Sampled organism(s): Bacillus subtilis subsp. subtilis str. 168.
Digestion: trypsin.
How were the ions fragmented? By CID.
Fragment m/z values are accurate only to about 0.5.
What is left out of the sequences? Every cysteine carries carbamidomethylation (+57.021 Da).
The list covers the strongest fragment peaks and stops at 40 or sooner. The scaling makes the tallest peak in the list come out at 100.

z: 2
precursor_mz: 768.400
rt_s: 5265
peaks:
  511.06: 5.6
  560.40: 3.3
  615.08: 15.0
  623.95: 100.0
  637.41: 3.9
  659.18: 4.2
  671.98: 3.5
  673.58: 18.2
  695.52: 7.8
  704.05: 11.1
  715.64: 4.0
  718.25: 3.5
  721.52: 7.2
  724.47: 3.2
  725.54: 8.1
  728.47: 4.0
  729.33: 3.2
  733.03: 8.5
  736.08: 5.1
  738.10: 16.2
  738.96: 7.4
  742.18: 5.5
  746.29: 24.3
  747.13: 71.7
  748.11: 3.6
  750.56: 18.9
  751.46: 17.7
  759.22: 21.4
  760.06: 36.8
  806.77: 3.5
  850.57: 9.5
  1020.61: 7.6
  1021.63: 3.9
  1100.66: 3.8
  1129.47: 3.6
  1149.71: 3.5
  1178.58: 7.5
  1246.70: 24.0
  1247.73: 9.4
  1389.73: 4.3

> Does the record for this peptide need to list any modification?
Yes, the peptide is modified: carbamylation on the N-terminus.

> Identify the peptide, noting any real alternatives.
[Carbamyl]-FVPEGIEGRTPYK
Est. probability: 85%

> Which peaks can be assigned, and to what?
511.06 = y9++, 615.08 = y11-H2O++, 623.95 = y11++, 673.58 = y12++, 721.52 = y6+, 759.22 = precursor-H2O++, 850.57 = y7+, 1020.61 = y9+, 1021.63 = y9+ M+1, 1129.47 = b10+, 1149.71 = y10+, 1246.70 = y11+, 1247.73 = y11+ M+1, 1389.73 = b12+

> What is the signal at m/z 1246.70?
Assignment for m/z 1246.70: y11+, i.e. the last 11 residues (PEGIEGRTPYK), charge 1+.